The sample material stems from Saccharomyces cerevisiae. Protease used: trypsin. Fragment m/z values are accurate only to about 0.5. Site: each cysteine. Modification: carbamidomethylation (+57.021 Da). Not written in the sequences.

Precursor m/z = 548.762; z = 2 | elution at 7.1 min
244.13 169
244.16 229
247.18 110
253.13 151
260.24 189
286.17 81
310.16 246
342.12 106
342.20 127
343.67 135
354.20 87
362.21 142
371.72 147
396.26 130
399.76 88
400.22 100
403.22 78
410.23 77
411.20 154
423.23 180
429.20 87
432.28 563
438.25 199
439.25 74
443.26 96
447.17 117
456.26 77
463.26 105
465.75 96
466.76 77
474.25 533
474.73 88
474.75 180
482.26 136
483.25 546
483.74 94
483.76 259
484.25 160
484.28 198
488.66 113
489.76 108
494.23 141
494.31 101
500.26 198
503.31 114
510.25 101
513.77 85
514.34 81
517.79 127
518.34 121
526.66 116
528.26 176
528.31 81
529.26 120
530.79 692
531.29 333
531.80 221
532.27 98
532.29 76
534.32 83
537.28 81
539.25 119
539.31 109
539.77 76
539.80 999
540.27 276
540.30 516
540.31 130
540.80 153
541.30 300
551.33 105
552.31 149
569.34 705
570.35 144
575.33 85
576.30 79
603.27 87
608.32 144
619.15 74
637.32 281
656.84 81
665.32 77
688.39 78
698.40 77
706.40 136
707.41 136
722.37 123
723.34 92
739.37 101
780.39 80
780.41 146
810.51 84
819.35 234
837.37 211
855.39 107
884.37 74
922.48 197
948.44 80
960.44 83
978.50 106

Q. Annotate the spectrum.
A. prec-H2O++ 539.80 | y5 569.34 | y4 432.28 | b8++ 483.25 | b7-H2O 819.35 | b2 244.16 | b7 837.37 | y2 260.24 | b4 528.26 | y5-NH3 552.31 | y5 13C 570.35 | y6 706.40 | b6 722.37 | y5-H2O 551.33 | b4-H2O 510.25 | b8-NH3 948.44 | y6-H2O 688.39 | b5 665.32

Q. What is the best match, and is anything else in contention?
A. ENFHHGDKL
Confidence in the match: secure, 99%
Could also be: none close

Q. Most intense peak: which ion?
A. The peak at m/z 539.80 is prec-H2O++: the whole peptide after loss of water.

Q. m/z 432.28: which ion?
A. Peak m/z 432.28 -> y4: the last 4 residues (GDKL), charge 1+.

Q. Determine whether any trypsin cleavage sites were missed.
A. The count is 1, after K8.

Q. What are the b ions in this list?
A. b2, b4, b5, b6, b7 and b8.